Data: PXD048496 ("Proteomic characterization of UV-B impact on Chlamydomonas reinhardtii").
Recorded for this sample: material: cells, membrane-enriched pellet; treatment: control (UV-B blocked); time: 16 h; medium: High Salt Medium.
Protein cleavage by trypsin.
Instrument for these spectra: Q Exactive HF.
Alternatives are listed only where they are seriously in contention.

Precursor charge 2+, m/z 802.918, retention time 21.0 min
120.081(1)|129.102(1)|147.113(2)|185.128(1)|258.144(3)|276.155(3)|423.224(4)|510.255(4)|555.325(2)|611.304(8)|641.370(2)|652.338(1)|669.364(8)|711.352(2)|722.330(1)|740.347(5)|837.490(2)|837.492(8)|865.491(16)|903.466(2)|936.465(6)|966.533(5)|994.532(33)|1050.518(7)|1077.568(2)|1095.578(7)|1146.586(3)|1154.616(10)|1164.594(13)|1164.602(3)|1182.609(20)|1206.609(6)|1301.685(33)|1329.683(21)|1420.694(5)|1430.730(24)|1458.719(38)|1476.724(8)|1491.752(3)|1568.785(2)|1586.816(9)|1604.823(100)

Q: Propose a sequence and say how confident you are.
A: IAVDRNPVETSFEK [0.99]

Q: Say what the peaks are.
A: 1604.823 is precursor; 1458.719 is b13; 1301.685 is a12; 994.532 is b9; 1430.730 is a13; 1329.683 is b12; 1182.609 is b11; 865.491 is b8; 1154.616 is a11; 669.364 is b6; 837.492 is a8; 611.304 is y5; 1095.578 is b10; 1050.518 is y9; 936.465 is y8; 1206.609 is y10; 1420.694 is y12; 740.347 is y6; 966.533 is a9; 510.255 is y4; 423.224 is y3; 258.144 is y2-H2O; 1491.752 is y13; 1164.602 is b11-H2O; 276.155 is y2; 1077.568 is b10-H2O; 147.113 is y1; 641.370 is a6; 555.325 is b5; 652.338 is b6-NH3; 722.330 is y6-H2O; 185.128 is b2; 120.081 is immonium F; 129.102 is y1-H2O

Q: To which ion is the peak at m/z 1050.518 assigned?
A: You are looking at y9 at m/z 1050.518, which corresponds to the last 9 residues (NPVETSFEK), charge 1+.

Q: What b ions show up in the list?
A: b2, b5, b6, b8, b9, b10, b11, b12 and b13.

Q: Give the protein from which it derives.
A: Photosystem I P700 chlorophyll a apoprotein A1 (psaA, P12154), residues 15 to 28.

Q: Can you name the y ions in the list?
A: y1, y2, y3, y4, y5, y6, y8, y9, y10, y12 and y13.